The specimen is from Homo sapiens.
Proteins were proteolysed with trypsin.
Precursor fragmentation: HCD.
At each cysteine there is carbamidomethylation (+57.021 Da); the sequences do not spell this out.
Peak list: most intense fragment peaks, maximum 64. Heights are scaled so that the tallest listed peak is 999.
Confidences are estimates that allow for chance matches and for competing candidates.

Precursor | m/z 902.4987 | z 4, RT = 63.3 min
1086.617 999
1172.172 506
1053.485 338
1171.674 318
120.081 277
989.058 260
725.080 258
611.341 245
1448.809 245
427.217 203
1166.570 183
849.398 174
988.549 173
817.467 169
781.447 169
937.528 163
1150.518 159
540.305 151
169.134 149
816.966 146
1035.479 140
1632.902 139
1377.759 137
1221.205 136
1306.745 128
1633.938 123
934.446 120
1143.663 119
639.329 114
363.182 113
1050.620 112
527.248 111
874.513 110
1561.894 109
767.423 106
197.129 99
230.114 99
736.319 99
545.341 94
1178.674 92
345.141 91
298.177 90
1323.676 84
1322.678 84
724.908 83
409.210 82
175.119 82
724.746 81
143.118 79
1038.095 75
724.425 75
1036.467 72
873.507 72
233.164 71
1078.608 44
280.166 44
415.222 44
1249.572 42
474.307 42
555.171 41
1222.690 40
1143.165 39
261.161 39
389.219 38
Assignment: TQDVEYIFGIVGIPVTEIAIAAQQLGIKYIGMR 99%
Calculated monoisotopic mass: 3605.9531 Da; Precursor mass error: +3.5 ppm; Matched intensity: 83%; Bonds covered: 24 of 32; Species: Homo sapiens; Observed mass: 3605.966 Da; Residues whose order the peaks leave open: T1-Q2, V4-Y6, F8-G9, T16-E17, G26-I27, Y29-I30, G31-M32
Marked peaks: 120.081 F immonium, 169.134 int. PV-CO, 175.119 y1+, 197.129 int. PV, 230.114 b2+, 233.164 int. IF-CO, 261.161 int. IF, 280.166 int. PVT-H2O, 298.177 int. PVT, 345.141 b3+, 363.182 y3+, 415.222 int. TEIA, 427.217 int. PVTE, 540.305 int. PVTEI, 611.341 int. PVTEIA, 639.329 y5+, 724.746 y20+++, 724.908 y13++, 736.319 b6+, 767.423 y6+, 781.447 y14++, 816.966 y15++, 817.467 y15++ isotope, 849.398 b7+, 873.507 y16++, 937.528 y8+, 988.549 y18++, 989.058 y18++ isotope, 1035.479 b9-H2O+, 1036.467 b9-NH3+, 1038.095 y19++, 1050.620 y9+, 1053.485 b9+, 1086.617 y20++, 1143.165 y21++, 1166.570 b10+, 1171.674 y22++, 1172.172 y22++ isotope, 1178.674 y10+, 1221.205 y23++, 1306.745 y11+, 1322.678 b12+, 1323.676 b12+ isotope, 1377.759 y12+, 1448.809 y13+, 1561.894 y14+, 1632.902 y15+